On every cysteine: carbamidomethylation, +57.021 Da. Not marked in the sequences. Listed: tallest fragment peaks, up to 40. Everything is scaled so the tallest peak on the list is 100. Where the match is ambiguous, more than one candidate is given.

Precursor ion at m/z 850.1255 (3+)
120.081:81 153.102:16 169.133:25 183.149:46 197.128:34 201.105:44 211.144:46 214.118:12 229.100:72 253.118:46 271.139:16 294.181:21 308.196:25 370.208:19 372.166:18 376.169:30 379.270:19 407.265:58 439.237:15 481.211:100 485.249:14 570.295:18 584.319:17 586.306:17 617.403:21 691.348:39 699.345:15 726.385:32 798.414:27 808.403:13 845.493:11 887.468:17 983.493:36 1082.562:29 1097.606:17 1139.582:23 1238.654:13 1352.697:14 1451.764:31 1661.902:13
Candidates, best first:
1) YAHLVDVGQVGVNVPIPVPLPMFS	99%
Elemental formula: C120H186N28O31S
Calculated monoisotopic mass: 2547.3560 Da
Species: Homo sapiens
Measured neutral mass: 2547.355 Da
Specificity: one end was not made by the enzyme
Order not fixed by the main ion series: Y1-H3, G8-Q9, P15-I16, P17-V18, P19-L20, P21-M22, F23-S24
Assigned peaks:
120.081 81 imm. F
153.102 16 ?
169.133 25 int. VP-CO
183.149 46 int. PI-CO
197.128 34 int. VP
201.105 44 int. PM-CO
211.144 46 int. PI
214.118 12 int. VN
229.100 72 int. PM
253.118 46 y2
271.139 16 int. GVN
294.181 21 int. PVP
308.196 25 int. PIP
370.208 19 int. VGVN
372.166 18 b3
376.169 30 int. PMF
379.270 19 ?
407.265 58 int. VPIP
439.237 15 int. PLPM
481.211 100 y4
485.249 14 b4
570.295 18 b11^2+
584.319 17 b5
586.306 17 int. PLPMF
617.403 21 int. PIPVPL
691.348 39 y6
699.345 15 b6
726.385 32 b14^2+
798.414 27 b7
808.403 13 ?
845.493 11 ?
887.468 17 y8
983.493 36 b9
1082.562 29 b10
1097.606 17 y10
1139.582 23 b11
1238.654 13 b12
1352.697 14 b13
1451.764 31 b14
1661.902 13 b16

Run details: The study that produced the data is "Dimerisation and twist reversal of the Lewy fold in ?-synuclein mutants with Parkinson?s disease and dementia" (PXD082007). This one is from Homo sapiens. Sample conditions: material: brain; extract: sarkosyl-insoluble fraction; method: label-free LC-MS/MS, Q Exactive Plus. Digestion was done with trypsin. The technique used to fragment the peptides was HCD.